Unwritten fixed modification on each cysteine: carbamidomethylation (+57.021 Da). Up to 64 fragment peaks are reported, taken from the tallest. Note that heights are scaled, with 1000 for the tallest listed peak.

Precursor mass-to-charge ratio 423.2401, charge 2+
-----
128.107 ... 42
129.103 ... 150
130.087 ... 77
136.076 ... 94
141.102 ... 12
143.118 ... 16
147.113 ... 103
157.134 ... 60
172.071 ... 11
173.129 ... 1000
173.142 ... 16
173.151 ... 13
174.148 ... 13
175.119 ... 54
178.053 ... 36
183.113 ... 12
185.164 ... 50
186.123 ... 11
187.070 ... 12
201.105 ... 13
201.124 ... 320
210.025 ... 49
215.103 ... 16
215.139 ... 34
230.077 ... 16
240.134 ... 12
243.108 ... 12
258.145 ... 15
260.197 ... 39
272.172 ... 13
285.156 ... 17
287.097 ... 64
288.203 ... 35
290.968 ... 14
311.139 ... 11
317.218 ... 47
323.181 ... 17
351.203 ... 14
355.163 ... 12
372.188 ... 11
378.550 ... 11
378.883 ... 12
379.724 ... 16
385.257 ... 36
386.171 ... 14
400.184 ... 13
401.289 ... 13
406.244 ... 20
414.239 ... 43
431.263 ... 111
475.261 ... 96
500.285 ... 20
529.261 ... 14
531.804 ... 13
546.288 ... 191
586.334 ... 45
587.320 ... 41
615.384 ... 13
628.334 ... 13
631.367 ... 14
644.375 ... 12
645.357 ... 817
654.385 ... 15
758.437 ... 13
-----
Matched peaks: 147.113 y1 +K, 260.197 y2 +L, 317.218 y3 +G, 431.263 y4 +N, 546.288 y5 +D, 645.357 y6 +V, 323.181 y6++, 758.437 y7 +L, 379.724 y7++, 201.124 b2 +SL, 529.261 b5 +VDN, 129.103 y1-H2O, 130.087 y1-NH3, 628.334 y6-NH3, 183.113 b2-H2O, 173.129 a2, 414.239 precursor-H2O++, 172.071 internal NG, 215.103 internal VD, 230.077 internal DN, 285.156 internal NGL, 287.097 internal DNG, 400.184 internal DNGL
Sequence: SLVDNGLK
Match confidence: secure
Elemental formula: C36H64N10O13; Calculated mass: 844.4654 Da; Precursor mass error: +0.3 ppm; Intensity explained: 75%; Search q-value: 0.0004; Protein match: Bifunctional purine biosynthesis protein purH (purH, Q86L14); Precursor neutral mass: 844.466 Da

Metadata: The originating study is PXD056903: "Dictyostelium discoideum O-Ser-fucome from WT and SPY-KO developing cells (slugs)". Taxonomy: Dictyostelium discoideum. The sample: strain: AX3; genotype: wild type; treatment: immunoprecipitation with anti-O-Ser-fucose antibody; extract: anti-FOS immunoprecipitate. Proteins were subjected to digestion with trypsin. Measured on Q Exactive Plus (HCD).